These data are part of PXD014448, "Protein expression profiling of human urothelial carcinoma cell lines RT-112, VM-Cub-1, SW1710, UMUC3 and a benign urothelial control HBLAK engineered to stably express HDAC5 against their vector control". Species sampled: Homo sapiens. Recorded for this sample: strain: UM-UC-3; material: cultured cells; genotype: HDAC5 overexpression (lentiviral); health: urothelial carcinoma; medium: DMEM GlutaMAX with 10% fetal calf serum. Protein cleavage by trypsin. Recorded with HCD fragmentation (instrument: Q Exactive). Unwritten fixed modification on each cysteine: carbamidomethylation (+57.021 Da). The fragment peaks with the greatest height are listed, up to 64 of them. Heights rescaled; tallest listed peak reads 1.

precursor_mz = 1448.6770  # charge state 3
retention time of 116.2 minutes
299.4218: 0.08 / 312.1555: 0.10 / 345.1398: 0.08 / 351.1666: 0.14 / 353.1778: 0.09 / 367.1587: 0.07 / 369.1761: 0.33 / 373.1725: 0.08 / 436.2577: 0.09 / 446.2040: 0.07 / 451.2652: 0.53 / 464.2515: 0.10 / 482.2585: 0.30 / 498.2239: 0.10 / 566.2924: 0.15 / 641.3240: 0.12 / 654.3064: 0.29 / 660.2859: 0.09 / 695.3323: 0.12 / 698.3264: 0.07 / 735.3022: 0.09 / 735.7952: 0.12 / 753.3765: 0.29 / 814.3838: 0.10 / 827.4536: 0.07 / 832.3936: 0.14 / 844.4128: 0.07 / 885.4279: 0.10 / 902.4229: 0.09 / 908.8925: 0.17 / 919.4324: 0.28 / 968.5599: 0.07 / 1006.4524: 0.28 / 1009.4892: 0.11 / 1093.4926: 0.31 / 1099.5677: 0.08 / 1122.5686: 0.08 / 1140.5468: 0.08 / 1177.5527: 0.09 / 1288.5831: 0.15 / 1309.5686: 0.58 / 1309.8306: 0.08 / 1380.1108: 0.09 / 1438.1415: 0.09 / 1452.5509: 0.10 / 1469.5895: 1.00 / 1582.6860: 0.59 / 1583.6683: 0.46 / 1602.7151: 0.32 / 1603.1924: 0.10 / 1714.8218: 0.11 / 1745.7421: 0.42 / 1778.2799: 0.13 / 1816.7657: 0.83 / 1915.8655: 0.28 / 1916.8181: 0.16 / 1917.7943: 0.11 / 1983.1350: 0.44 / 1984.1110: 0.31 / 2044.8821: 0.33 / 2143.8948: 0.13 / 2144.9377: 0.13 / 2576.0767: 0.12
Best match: ELGSIDGVQQISLEDALSSQEVEVAYICSESSSHEDYIR at M+1
Confidence: 40%
Alternatives: ELGSIDGVQQISLEDALSSQ(+0.98)EVEVAYICSESSSHEDYIR, 35%; something unlisted, 25%
Precursor neutral mass: 4343.009 Da (M+1 peak)
Fragment assignments (top candidate): y3 451.2652, y4 566.2924, y5 695.3323, y6 832.3936, y7 919.4324, y8 1006.4524, y9 1093.4926, y11 1309.5686, y12 1469.5895, y12^2+ 735.3022, y13 1582.6860, y14 1745.7421, y15 1816.7657, y15^2+ 908.8925, y16 1915.8655, y17 2044.8821, y24^2+ 1380.1108, y6-H2O 814.3838, y12-NH3 1452.5509, y31-NH3^2+ 1778.2799, b4-H2O 369.1761, b5-H2O 482.2585, b7-H2O 654.3064, b8-H2O 753.3765, b10-H2O 1009.4892, b11-H2O 1122.5686, internal SQE 345.1398, internal GSID 373.1725